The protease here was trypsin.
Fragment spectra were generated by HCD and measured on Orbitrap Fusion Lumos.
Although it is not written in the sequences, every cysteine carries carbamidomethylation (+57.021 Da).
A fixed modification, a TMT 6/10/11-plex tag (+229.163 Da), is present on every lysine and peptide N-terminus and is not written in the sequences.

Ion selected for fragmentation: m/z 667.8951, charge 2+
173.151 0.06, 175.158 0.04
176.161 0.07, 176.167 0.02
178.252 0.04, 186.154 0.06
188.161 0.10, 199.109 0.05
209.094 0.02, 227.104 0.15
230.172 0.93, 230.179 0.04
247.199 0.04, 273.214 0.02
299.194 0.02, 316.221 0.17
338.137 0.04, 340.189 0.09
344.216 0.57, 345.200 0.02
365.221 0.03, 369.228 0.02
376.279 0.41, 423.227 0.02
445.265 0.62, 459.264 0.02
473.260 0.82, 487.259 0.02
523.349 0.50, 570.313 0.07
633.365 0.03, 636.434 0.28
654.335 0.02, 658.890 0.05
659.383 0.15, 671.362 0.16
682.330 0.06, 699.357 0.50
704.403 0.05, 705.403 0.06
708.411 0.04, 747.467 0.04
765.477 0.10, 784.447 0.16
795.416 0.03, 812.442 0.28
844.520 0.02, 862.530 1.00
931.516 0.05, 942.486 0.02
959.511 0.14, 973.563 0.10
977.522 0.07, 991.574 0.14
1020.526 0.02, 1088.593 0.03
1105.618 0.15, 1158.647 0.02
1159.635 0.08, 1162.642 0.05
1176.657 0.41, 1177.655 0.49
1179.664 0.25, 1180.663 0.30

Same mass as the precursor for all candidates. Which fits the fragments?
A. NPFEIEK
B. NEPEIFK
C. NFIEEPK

The answer is NEPEIFK, option B. Matches among the b and y ions: 4 for A, 12 for B and 4 for C.

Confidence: 0.99
Peaks accounted for: 199.109 is internal EP-CO; 209.094 is internal EP-H2O; 227.104 is internal EP; 230.172 is whole tag; 316.221 is a1; 340.189 is internal PEI; 344.216 is b1; 376.279 is y1; 445.265 is a2; 473.260 is b2; 487.259 is internal PEIF; 523.349 is y2; 570.313 is b3; 636.434 is y3; 658.890 is parent-H2O^2; 659.383 is parent-NH3^2; 671.362 is a4; 682.330 is b4-NH3; 699.357 is b4; 747.467 is y4-H2O; 765.477 is y4; 784.447 is a5; 795.416 is b5-NH3; 812.442 is b5; 844.520 is y5-H2O; 862.530 is y5; 931.516 is a6; 942.486 is b6-NH3; 959.511 is b6; 973.563 is y6-H2O; 991.574 is y6